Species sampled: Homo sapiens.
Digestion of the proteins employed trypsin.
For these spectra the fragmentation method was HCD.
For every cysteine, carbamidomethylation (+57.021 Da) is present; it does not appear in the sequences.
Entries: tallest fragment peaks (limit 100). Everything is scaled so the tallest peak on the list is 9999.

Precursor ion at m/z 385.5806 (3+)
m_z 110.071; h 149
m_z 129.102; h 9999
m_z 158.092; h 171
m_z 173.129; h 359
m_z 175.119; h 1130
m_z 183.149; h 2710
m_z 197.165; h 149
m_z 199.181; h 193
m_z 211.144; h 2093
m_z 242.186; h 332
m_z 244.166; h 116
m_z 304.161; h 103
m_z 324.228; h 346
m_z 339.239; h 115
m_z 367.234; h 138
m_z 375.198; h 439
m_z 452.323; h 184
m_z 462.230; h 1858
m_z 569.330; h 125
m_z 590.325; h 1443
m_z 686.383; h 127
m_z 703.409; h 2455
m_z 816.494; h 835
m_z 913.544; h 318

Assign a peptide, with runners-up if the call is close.
IKPLLKSAER, 98%

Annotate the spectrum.
- 703.409: y6+
- 462.230: y4+
- 590.325: y5+
- 175.119: y1+
- 816.494: y7+
- 375.198: y3+
- 324.228: int. PLL
- 242.186: b2+
- 913.544: y8+
- 452.323: b4+
- 158.092: y1-NH3+
- 686.383: y6-NH3+
- 339.239: b3+
- 304.161: y2+